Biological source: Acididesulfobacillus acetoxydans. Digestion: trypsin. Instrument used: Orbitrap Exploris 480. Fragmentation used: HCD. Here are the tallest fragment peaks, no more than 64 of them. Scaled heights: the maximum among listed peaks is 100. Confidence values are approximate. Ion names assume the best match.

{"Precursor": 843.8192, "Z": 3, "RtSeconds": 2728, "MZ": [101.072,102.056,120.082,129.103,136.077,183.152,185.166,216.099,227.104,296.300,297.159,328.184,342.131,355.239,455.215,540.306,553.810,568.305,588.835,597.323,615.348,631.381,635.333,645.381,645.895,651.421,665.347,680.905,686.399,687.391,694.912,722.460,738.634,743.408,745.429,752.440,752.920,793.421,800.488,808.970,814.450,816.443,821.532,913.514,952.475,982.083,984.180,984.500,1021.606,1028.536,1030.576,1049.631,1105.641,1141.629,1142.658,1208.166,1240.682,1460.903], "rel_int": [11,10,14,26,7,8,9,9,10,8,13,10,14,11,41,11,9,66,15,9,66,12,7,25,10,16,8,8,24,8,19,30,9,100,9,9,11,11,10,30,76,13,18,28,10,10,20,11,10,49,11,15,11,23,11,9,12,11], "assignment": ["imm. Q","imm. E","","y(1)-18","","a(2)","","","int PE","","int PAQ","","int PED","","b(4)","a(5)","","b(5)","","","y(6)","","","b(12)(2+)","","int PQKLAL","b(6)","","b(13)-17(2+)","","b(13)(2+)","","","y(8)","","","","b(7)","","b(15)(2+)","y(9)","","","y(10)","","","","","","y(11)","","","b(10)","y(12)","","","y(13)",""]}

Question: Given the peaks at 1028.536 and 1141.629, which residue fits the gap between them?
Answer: The peaks are 113.093 apart, matching leucine or isoleucine (L/I) with residue mass 113.084.

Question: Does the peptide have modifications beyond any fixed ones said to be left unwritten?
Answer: Negative.

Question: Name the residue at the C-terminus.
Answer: That is lysine (K).

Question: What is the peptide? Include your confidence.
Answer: IPEDIPQKLALAVLDVAGAPAQTAK
Posterior probability: 0.99

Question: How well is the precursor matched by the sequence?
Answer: Theoretical m/z 843.8144; mass error +5.7 ppm.